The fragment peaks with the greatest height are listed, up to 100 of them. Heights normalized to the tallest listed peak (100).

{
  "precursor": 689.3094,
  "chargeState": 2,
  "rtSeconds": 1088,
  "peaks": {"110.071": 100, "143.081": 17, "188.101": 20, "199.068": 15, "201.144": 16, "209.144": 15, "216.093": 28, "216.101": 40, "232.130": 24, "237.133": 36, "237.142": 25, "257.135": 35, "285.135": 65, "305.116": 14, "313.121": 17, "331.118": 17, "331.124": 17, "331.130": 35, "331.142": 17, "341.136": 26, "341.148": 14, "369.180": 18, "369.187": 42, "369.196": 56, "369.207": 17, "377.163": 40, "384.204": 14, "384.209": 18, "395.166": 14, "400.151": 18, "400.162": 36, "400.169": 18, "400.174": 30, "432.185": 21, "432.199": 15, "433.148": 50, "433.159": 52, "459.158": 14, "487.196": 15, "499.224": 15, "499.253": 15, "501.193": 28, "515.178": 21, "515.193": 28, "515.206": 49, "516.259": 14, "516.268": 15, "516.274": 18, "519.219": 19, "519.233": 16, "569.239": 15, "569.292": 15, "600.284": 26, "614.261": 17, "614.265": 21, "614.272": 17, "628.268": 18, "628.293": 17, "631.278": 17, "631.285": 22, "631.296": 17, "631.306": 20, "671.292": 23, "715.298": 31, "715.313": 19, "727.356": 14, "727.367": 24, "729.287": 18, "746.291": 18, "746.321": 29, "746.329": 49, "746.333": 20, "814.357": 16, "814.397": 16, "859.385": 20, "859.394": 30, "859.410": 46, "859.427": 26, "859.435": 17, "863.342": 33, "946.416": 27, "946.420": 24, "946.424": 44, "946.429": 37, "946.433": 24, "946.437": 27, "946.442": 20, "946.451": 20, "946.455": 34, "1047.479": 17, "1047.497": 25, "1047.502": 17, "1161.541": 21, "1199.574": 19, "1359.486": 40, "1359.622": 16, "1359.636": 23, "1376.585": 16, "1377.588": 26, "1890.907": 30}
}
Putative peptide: TDNTSLDDFHVN
Estimated confidence: 99%
PTMs: none
Molecular formula: C57H84N16O24
Mass error: +14.4 ppm
Cleavages seen: 9 of 11
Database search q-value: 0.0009
Source protein: Tumor necrosis factor ligand superfamily member 4 (TNFSF4, P23510)
Location: 155-166
Residues whose order the peaks leave open: T1-D2, V11-N12
Identified fragments:
mz,ion
110.07,immonium H
199.07,b2-H2O+
232.13,y2+
313.12,b3-H2O+
331.12,b3+
369.19,y3+
384.20,internal FHV
400.16,internal DFH
432.19,b4+
499.22,y4-NH3+
501.19,b5-H2O+
515.19,internal DDFH
516.26,y4+
519.22,b5+
614.26,y5-NH3+
614.27,b11-H2O++
614.27,b6-H2O+
631.29,y5+
729.29,b7-H2O+
746.32,y6+
859.39,y7+
946.42,y8+
1047.48,y9+
1161.54,y10+
1377.59,parent+

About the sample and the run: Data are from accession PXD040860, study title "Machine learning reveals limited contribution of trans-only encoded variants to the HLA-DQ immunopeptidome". The sample is from Homo sapiens. Conditions of this sample: run type: fraction series; strain: IHW09063; material: HLA-homozygous B lymphoblastoid cells; medium: RPMI with 15% fetal bovine serum and sodium pyruvate; extract: HLA-DQ-bound peptides (SPVL3 antibody affinity eluate); fraction: RP-HPLC fraction 20. The peptides under study were measured in the absence of a protease digestion step. Mass spectrometer used: TripleTOF 5600.